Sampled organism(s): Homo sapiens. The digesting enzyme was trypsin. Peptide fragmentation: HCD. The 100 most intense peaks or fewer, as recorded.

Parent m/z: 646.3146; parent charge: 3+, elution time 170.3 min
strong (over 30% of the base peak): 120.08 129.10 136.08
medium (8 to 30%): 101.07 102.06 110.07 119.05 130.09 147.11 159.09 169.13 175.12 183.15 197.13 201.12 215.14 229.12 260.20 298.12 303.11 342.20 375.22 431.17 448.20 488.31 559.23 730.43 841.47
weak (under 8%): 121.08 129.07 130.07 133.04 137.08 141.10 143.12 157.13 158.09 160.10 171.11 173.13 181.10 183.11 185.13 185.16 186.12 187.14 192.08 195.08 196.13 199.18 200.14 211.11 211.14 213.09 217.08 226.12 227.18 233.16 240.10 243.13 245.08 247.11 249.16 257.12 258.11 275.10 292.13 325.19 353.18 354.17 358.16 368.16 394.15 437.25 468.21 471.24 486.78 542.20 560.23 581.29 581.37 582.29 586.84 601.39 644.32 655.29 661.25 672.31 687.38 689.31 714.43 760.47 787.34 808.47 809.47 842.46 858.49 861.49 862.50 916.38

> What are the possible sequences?
(+43.01)-MQQQLDEYQELLDIK
Posterior probability: 0.99
Alternatives: none

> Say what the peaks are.
147.11 y1 +K
260.20 y2 +I
375.22 y3 +D
488.31 y4 +L
601.39 y5 +L
730.43 y6 +E
858.49 y7 +Q
303.11 b2 +(+43.01)-MQ
431.17 b3 +Q
559.23 b4 +Q
672.31 b5 +L
787.34 b6 +D
916.38 b7 +E
129.10 y1-H2O
130.09 y1-NH3
841.47 y7-NH3
542.20 b4-NH3
655.29 b5-NH3
644.32 a5
342.20 int(LLD)
358.16 int(LDE)
471.24 int(ELLD)
101.07 imm Q
102.06 imm E
136.08 imm Y
137.08 imm Y M+1
560.23 b4 M+1